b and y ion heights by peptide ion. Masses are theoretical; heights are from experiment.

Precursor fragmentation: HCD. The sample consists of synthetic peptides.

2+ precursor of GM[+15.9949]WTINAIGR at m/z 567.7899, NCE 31
Mz 930.516 Int 100.0 (y(8))
Mz 744.436 Int 68.5 (y(7))
Mz 530.305 Int 50.0 (y(5))
Mz 643.389 Int 49.5 (y(6))
Mz 205.064 Int 43.5 (b(2))
Mz 232.140 Int 21.6 (y(2))
Mz 416.262 Int 12.8 (y(4))
Mz 345.224 Int 10.5 (y(3))
Mz 391.143 Int 7.3 (b(3))
Mz 175.119 Int 7.2 (y(1))
Mz 492.191 Int 6.2 (b(4))
Mz 465.761 Int 3.1 (y(8)(2+))
Mz 539.279 Int 1.4 (y(9)(2+))
Mz 790.355 Int 0.9 (b(7))
Mz 322.198 Int 0.6 (y(6)(2+))

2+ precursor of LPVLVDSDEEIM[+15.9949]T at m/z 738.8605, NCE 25
Mz 267.101 Int 100.0 (y(2))
Mz 1097.536 Int 81.6 (b(10))
Mz 1210.620 Int 51.5 (b(11))
Mz 522.365 Int 20.3 (b(5))
Mz 380.185 Int 15.7 (y(3))
Mz 310.213 Int 14.8 (b(3))
Mz 968.494 Int 11.6 (b(9))
Mz 423.297 Int 11.2 (b(4))
Mz 637.392 Int 8.1 (b(6))
Mz 839.451 Int 7.9 (b(8))
Mz 211.144 Int 5.7 (b(2))
Mz 120.066 Int 3.0 (y(1))
Mz 724.424 Int 2.7 (b(7))
Mz 509.228 Int 1.2 (y(4))
Mz 955.356 Int 1.1 (y(8))
Mz 1357.656 Int 1.0 (b(12))
Mz 1167.509 Int 0.8 (y(10))
Mz 1054.424 Int 0.7 (y(9))

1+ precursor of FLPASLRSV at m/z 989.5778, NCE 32
Mz 785.467 Int 100.0 (b(7))
Mz 729.425 Int 48.0 (y(7))
Mz 516.282 Int 33.0 (b(5))
Mz 474.303 Int 32.5 (y(4))
Mz 261.160 Int 30.3 (b(2))
Mz 872.499 Int 28.9 (b(8))
Mz 629.366 Int 28.4 (b(6))
Mz 429.250 Int 27.3 (b(4))
Mz 361.219 Int 24.7 (y(3))

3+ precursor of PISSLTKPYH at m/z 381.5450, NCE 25
Mz 466.745 Int 100.0 (y(8)(2+))
Mz 416.193 Int 93.8 (y(3))
Mz 156.077 Int 83.3 (y(1))
Mz 523.287 Int 42.3 (y(9)(2+))
Mz 645.336 Int 35.1 (y(5))
Mz 423.229 Int 25.0 (y(7)(2+))
Mz 544.288 Int 24.0 (y(4))
Mz 211.144 Int 18.7 (b(2))
Mz 319.140 Int 15.6 (y(2))
Mz 385.208 Int 15.0 (b(4))
Mz 379.713 Int 14.9 (y(6)(2+))
Mz 845.452 Int 13.4 (y(7))
Mz 932.484 Int 12.9 (y(8))
Mz 758.420 Int 12.2 (y(6))
Mz 298.176 Int 10.5 (b(3))
Mz 323.171 Int 8.4 (y(5)(2+))
Mz 208.600 Int 8.1 (y(3)(2+))
Mz 498.292 Int 7.2 (b(5))
Mz 599.340 Int 4.6 (b(6))
Mz 272.648 Int 3.9 (y(4)(2+))
Mz 494.279 Int 2.2 (b(9)(2+))
Mz 727.435 Int 2.0 (b(7))
Mz 412.747 Int 0.8 (b(8)(2+))

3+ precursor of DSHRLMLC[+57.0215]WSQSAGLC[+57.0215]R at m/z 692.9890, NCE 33
Mz 663.324 Int 100.0 (y(6))
Mz 878.415 Int 74.6 (y(8))
Mz 576.292 Int 61.2 (y(5))
Mz 791.370 Int 46.0 (y(13)(2+))
Mz 791.383 Int 46.0 (y(7))
Mz 505.255 Int 45.2 (y(4))
Mz 1013.466 Int 40.6 (b(8))
Mz 740.351 Int 31.5 (b(6))
Mz 175.119 Int 30.9 (y(1))
Mz 853.435 Int 30.1 (b(7))
Mz 507.236 Int 29.5 (b(8)(2+))
Mz 1064.494 Int 28.3 (y(9))
Mz 370.679 Int 22.1 (b(6)(2+))
Mz 427.221 Int 9.8 (b(7)(2+))
Mz 305.159 Int 9.7 (b(5)(2+))
Mz 496.226 Int 8.1 (b(4))
Mz 335.150 Int 6.9 (y(2))
Mz 869.421 Int 6.6 (y(14)(2+))
Mz 609.310 Int 5.4 (b(5))
Mz 643.792 Int 5.1 (b(10)(2+))

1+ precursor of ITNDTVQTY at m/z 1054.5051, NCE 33
Mz 545.257 Int 100.0 (b(5))
Mz 444.209 Int 90.5 (b(4))
Mz 182.081 Int 56.9 (y(1))
Mz 329.182 Int 51.4 (b(3))
Mz 215.139 Int 49.8 (b(2))
Mz 644.325 Int 32.6 (b(6))
Mz 411.187 Int 21.7 (y(3))
Mz 283.129 Int 20.0 (y(2))
Mz 772.384 Int 11.0 (b(7))
Mz 873.431 Int 4.6 (b(8))

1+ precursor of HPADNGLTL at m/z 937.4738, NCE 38
Mz 235.119 Int 100.0 (b(2))
Mz 806.379 Int 12.2 (b(8))
Mz 306.156 Int 4.3 (b(3))
Mz 233.150 Int 3.0 (y(2))
Mz 705.331 Int 2.6 (b(7))
Mz 592.247 Int 2.4 (b(6))